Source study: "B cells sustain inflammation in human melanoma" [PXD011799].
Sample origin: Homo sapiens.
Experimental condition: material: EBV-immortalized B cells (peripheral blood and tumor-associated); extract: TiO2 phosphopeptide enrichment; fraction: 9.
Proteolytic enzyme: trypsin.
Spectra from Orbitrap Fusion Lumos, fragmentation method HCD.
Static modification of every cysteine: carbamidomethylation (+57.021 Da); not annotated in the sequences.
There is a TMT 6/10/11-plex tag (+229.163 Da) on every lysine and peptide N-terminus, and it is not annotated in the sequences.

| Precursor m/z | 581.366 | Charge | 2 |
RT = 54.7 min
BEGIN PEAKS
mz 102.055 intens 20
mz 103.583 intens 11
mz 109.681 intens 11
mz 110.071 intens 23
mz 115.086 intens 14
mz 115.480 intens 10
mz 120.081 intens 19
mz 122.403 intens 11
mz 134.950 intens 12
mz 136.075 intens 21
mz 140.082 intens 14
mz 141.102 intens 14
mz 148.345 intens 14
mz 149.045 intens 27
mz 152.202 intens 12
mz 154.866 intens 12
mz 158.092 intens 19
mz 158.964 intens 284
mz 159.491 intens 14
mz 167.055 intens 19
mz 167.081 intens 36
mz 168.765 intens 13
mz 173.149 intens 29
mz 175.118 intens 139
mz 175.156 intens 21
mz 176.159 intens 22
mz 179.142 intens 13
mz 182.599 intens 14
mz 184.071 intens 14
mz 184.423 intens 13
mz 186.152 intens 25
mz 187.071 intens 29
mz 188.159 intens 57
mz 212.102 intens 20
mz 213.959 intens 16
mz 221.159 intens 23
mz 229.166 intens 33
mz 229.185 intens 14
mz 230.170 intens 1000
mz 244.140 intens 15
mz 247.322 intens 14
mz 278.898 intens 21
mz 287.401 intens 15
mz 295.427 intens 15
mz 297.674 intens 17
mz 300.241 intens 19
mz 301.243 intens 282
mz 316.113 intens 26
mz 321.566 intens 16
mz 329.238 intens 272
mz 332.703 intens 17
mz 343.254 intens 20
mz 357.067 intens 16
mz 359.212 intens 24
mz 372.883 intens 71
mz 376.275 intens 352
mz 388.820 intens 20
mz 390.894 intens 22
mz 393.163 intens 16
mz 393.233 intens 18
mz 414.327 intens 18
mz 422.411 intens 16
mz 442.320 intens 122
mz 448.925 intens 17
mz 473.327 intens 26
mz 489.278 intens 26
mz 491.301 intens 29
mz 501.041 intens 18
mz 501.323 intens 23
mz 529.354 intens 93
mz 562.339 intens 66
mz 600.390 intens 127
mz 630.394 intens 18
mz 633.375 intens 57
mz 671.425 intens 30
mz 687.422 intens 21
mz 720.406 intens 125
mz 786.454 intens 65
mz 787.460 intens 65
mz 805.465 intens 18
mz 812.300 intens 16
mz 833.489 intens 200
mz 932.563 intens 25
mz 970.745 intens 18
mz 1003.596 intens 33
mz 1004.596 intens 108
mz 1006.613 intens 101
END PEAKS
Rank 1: VLSAADK, confident
PTMs: only the fixed ones; Matched intensity: 59%; Protein: Hemoglobin subunit alpha (HBA, P01966); Position in protein: 2-8; Protein's organism: Bos taurus
Peak assignments: 376.275 y1 | 491.301 y2 | 562.339 y3 | 633.375 y4 | 720.406 y5 | 833.489 y6 | 329.238 b1 | 442.320 b2 | 529.354 b3 | 600.390 b4 | 671.425 b5 | 786.454 b6 | 301.243 a1 | 414.327 a2 | 230.170 cleaved tag | 787.460 b6 isotope